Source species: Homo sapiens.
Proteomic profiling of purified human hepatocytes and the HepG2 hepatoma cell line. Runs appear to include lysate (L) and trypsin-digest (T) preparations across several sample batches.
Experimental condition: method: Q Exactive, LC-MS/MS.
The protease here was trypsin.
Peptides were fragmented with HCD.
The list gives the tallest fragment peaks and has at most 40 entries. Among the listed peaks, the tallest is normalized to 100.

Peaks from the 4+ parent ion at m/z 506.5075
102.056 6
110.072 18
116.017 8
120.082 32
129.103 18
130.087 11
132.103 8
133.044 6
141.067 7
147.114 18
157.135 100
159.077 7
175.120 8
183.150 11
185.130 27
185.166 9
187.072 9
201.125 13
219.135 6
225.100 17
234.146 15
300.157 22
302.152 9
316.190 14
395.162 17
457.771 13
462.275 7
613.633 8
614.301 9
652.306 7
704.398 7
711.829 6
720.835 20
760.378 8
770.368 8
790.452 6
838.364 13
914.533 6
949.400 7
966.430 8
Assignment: ALADLVHSHIQSN[Deamidated]ELC[Carbamidomethyl]SK, high, 90%
Modifications: deamidation on N13 and carbamidomethylation on C16
Formula: C85H139N25O30S
Monoisotopic mass: 2021.9840 Da
Precursor error: +8.3 ppm
Share of listed intensity explained: 64%
Protein match: Ferrochelatase, mitochondrial (FECH, P22830)
Position in protein: 380-397
Precursor neutral mass: 2022.001 Da
Residues the ladder does not order: A1-L2, A3-L5, S8-I10, S12-C16
Matched peaks:
mz,ion
102.056,imm E
110.072,imm H
129.103,y1-H2O+
130.087,y1-NH3+
133.044,imm C(cam)
147.114,y1+
157.135,a2+
159.077,AD-CO internal
185.130,b2+
187.072,AD internal
225.100,HS internal
234.146,y2+
300.157,LAD internal
613.633,y16+++
652.306,y11++
711.829,y12-H2O++
720.835,y12++
770.368,y13++
838.364,y7+
949.400,y8-NH3+
966.430,y8+